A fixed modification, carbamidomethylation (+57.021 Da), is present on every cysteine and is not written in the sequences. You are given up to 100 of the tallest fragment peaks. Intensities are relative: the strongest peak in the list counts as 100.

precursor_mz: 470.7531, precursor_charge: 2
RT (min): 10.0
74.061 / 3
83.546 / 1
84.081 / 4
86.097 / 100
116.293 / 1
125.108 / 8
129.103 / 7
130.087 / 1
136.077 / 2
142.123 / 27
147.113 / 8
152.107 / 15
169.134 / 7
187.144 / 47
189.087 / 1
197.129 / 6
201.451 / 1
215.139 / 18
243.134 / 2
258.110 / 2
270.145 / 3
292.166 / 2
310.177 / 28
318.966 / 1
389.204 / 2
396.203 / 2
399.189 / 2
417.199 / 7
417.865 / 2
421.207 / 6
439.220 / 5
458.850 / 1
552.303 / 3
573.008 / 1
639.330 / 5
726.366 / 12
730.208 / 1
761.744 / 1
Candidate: LTSSIEYK
Reliability: low
Next best: LTSSLEYK (low)
The sequence fits with Ile and with Leu.
Neutral mass: 939.492 Da
Annotation, assuming the first:
y1 147.113
y2 310.177
y3 439.220
y4 552.303
y5 639.330
y6 726.366
b2 215.139
b4 389.204
y1-H2O 129.103
y1-NH3 130.087
y2-H2O 292.166
y3-H2O 421.207
b2-H2O 197.129
a2 187.144
int. TS 189.087
int. IE 243.134
int. SSIE 417.199
immonium T 74.061
immonium K-NH3 84.081
immonium L/I 86.097
immonium Y 136.077

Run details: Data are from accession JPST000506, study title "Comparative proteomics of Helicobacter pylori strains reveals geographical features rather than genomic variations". Experimental condition: organism: Helicobacter pylori. Cleaved with trypsin.